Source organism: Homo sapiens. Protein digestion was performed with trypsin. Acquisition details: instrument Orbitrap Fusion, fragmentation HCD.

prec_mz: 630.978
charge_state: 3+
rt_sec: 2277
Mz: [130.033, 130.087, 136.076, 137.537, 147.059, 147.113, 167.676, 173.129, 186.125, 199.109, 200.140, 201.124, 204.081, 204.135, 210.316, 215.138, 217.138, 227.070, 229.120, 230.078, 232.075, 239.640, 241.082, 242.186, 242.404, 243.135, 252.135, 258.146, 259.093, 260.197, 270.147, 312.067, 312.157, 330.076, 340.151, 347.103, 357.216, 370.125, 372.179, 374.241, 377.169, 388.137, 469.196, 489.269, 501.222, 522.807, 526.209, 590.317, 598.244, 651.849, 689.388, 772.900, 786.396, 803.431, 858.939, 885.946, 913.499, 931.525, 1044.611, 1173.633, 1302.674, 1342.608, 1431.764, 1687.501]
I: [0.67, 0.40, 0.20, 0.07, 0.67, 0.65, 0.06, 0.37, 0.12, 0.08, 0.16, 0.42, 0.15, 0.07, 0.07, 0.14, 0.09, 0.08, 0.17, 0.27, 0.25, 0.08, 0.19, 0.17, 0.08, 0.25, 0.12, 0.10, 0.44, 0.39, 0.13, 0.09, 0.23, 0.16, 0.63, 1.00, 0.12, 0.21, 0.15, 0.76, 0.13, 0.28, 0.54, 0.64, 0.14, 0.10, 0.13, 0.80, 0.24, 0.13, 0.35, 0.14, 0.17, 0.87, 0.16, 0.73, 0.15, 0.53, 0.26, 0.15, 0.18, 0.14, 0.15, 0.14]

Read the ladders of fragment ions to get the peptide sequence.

Since the precursor at m/z 630.978 has charge 3+, its neutral mass is 1889.912 Da.

The y series goes from the C-terminus, and its starting value is water plus a proton (19.018):
y1 147.113: +128.095 = K
y2 260.197: +113.084 = L/I
y3 374.241: +114.044 = N
y4 489.269: +115.028 = a mass that would fit D
y5 590.317: +101.048 = T
y6 689.388: +99.071 = V
y7 803.431: +114.043 = N
y8 931.525: +128.094 = K
y9 1044.611: +113.086 = L/I
Remaining mass between the last y ion and MH+: 846.31 = residues left unassigned

b series, N-terminal end first, starting from the mass of a proton (1.007):
b2 232.075: +231.068 = possibly C(+71.04) + G
b3 347.103: +115.028 = D

Joining the ladders at b 347.103 and y 1044.611: 500.21 = residues left unassigned

These singly charged ions give only part of the sequence: [gap 231.068]D[gap 500.21]LKNVT[gap 115.028]NLK. L is written for L/I.

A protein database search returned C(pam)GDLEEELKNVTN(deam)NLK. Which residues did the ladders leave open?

231.068 = C(pam)G (calculated 231.068)
500.21 = LEEE (calculated 500.212)
115.028 = N(deam) (calculated 115.027)
Its calculated mass is 1889.904 Da, and the precursor gives 1889.912.

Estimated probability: 95%
Peak annotations: 147.113 y1, 260.197 y2, 374.241 y3, 489.269 y4, 590.317 y5, 689.388 y6, 803.431 y7, 931.525 y8, 1044.611 y9, 522.807 y9^2+, 651.849 y11^2+, 858.939 y15^2+, 232.075 b2, 347.103 b3, 130.087 y1-NH3, 242.186 y2-H2O, 357.216 y3-NH3, 786.396 y7-NH3, 147.059 a1, 204.081 a2, 173.129 int. VT-CO, 201.124 int. VT, 215.138 int. LE-CO, 229.120 int. DL, 230.078 int. N(deam)N, 241.082 int. EE-H2O, 243.135 int. LE, 259.093 int. EE, 370.125 int. EEE-H2O, 372.179 int. LEE, 388.137 int. EEE, 501.222 int. LEEE